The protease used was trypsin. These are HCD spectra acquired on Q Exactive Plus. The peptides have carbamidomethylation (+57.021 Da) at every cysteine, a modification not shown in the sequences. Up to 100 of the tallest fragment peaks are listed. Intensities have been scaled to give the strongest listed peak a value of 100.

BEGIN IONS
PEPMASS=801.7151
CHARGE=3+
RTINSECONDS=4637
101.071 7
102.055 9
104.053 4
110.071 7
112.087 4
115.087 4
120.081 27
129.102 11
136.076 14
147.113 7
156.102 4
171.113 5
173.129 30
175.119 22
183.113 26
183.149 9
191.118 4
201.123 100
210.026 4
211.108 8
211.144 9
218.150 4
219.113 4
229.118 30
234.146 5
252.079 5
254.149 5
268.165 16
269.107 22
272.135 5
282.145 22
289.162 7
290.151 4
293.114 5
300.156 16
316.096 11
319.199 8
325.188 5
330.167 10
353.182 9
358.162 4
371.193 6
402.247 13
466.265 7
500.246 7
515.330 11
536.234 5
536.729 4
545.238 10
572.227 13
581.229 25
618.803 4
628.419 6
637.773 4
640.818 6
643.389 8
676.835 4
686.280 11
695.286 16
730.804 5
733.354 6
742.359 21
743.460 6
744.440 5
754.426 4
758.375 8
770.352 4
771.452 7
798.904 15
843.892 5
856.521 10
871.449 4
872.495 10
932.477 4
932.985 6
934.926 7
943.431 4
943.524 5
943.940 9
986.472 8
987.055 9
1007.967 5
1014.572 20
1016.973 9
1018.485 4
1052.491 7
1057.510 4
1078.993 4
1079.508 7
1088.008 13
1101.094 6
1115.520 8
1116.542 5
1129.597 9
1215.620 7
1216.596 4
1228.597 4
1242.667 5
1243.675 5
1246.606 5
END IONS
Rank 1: EVAAFAQFGSDLDAATQQLLNR + a calcium ion in place of two protons (+37.947 Da) (site open)
Conf.: 90%
Ion assignments:
a2+	201.12
b2+	229.12
imm F	120.08
y1+	175.12
b3-H2O+	282.15
y9+	1014.57
b3+	300.16
y20++	1088.01
y3+	402.25
y4+	515.33
y7+	872.50
b4-H2O+	353.18
a1+	102.06
y10+	1129.60
y18++	1016.97
y17++ isotope	943.94
b2-H2O+	211.11
y5+	643.39
y20-NH3++	1079.51
y17-NH3++	934.93
imm Q	101.07
y6+	771.45
y2+	289.16
b5-H2O+	500.25
y19++	1052.49
b4+	371.19
y15++	843.89
y8+	943.52
int(VA)	171.11
y2-NH3+	272.14
y18-H2O++	1007.97
int(AF)	219.11
int(AAF)	290.15
int(AF-CO)	191.12
y17++	943.43
y6-NH3+	754.43
imm R-NH3	112.09
y14++	770.35